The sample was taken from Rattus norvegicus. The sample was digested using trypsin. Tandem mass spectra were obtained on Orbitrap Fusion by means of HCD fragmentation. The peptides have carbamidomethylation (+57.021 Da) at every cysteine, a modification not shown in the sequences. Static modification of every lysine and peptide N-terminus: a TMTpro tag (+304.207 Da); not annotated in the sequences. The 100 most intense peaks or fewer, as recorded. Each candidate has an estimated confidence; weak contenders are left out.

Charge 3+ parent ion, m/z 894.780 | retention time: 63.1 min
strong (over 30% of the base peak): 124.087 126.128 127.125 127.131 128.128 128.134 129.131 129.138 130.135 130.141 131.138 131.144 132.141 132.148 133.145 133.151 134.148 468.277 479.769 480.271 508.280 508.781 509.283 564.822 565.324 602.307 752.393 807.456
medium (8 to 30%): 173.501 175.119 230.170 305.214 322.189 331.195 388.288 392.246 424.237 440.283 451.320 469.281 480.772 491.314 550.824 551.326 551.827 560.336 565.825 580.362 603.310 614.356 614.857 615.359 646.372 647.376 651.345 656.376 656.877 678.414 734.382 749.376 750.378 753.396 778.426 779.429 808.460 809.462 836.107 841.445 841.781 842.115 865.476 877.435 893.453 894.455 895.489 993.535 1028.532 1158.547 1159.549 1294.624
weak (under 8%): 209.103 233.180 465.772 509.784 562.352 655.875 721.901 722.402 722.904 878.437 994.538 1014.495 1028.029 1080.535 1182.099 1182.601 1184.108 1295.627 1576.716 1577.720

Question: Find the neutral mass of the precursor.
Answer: With 1.00728 as the proton mass, (m/z − 1.00728) × 3 = 2681.318 Da.

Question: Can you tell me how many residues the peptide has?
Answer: The peptide is 21 residues long.

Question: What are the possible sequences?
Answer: SVCTLQITDTTGSHQFPAMQR
Assignment confidence: 99%

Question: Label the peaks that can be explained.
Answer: 126.13 (reporter ion), 127.13 (reporter ion), 127.13 (reporter ion), 128.13 (reporter ion), 128.13 (reporter ion), 129.13 (reporter ion), 129.14 (reporter ion), 130.14 (reporter ion), 130.14 (reporter ion), 131.14 (reporter ion), 131.14 (reporter ion), 132.14 (reporter ion), 132.15 (reporter ion), 133.15 (reporter ion), 133.15 (reporter ion), 134.15 (reporter ion), 175.12 (y1+), 305.21 (cleaved tag), 392.25 (b1+), 491.31 (b2+), 602.31 (y5+), 603.31 (y5+ M+1), 651.35 (b3+), 734.38 (b4-H2O+), 749.38 (y6+), 750.38 (y6+ M+1), 752.39 (b4+), 753.40 (b4+ M+1), 865.48 (b5+), 877.44 (y7+), 878.44 (y7+ M+1), 993.54 (b6+), 994.54 (b6+ M+1), 1014.50 (y8+), 1080.54 (b17-H2O++), 1158.55 (y10+), 1159.55 (y10+ M+1), 1576.72 (y14+), 1577.72 (y14+ M+1)

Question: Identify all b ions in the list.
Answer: b1, b2, b3, b4, b5 and b6.

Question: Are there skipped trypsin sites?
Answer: Missed cleavages: none.

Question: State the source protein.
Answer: DIRAS family GTPase 1 (Diras1, D4A304), residues 53 to 73.

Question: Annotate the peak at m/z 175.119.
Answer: The peak at m/z 175.119 is the ion y1+, which here means the last residue (R), charge 1+.